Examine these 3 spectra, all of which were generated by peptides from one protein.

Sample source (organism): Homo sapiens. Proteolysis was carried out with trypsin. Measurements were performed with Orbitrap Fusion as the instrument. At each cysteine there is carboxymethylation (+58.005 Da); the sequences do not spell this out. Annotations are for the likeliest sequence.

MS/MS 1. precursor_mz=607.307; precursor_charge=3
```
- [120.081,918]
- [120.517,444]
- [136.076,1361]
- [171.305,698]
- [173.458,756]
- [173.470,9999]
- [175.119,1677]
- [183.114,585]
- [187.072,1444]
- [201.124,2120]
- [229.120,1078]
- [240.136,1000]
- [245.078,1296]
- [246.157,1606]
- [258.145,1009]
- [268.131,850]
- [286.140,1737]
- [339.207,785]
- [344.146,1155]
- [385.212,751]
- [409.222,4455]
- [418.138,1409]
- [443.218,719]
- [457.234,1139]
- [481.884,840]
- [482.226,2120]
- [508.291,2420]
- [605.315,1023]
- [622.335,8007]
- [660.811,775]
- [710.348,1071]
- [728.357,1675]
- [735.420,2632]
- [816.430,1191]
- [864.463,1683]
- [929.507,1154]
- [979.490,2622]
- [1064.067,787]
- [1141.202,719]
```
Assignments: 136.076 imm. Y; 175.119 y1; 187.072 b2; 201.124 int. DL-28; 229.120 int. DL; 245.078 int. DE; 246.157 y2; 258.145 a3; 268.131 b3-18; 286.140 b3; 344.146 int. DLD; 385.212 b4; 409.222 y3; 443.218 int. VDLD; 457.234 int. DLDL; 482.226 b5-18; 508.291 y4; 605.315 y5-17; 622.335 y5; 710.348 b7-18; 728.357 b7; 735.420 y6; 864.463 y7; 979.490 y8
First choice: EGVVDLDLDELNVYAR [0.99]

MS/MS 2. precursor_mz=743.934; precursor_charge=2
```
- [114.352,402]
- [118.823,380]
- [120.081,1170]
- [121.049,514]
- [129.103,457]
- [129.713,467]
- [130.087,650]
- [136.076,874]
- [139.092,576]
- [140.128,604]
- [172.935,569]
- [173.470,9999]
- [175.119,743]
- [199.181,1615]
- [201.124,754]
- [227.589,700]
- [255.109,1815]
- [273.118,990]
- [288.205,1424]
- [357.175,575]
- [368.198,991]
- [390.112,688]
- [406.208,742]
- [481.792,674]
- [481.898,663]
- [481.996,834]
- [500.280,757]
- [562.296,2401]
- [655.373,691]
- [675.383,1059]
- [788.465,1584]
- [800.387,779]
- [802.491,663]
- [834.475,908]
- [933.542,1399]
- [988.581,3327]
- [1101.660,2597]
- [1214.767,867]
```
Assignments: 175.119 y1; 255.109 b3-18; 273.118 b3; 368.198 b4-18; 406.208 y4; 562.296 y6; 675.383 y7; 788.465 y8; 988.581 y10; 1101.660 y11; 1214.767 y12
First choice: NGTIISIILGVGSSR [0.99]

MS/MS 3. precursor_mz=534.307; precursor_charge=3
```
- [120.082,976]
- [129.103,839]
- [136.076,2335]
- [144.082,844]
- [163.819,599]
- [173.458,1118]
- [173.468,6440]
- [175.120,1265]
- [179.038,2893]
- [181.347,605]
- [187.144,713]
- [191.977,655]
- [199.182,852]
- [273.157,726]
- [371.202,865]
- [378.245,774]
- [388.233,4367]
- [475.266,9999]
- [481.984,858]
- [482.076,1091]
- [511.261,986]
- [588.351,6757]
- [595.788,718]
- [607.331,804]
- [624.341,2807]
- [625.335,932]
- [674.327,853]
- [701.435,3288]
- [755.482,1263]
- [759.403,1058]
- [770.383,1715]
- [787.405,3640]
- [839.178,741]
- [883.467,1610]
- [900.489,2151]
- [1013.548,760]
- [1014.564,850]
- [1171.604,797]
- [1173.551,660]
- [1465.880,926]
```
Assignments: 136.076 imm. Y; 175.120 y1; 388.233 y4; 475.266 y5; 588.351 y6; 624.341 b6; 701.435 y7; 770.383 b7-17; 787.405 b7; 883.467 b8-17; 900.489 b8
First choice: LPVANEYLLLSGGVR [0.99]

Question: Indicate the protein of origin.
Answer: Nucleotidyltransferase MB21D2 (MB21D2, Q8IYB1).

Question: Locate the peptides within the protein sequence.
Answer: LPVANEYLLLSGGVR (80-94), EGVVDLDLDELNVYAR (95-110), NGTIISIILGVGSSR (216-230).

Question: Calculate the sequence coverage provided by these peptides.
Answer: Coverage: 46 of 491 residues, 9%.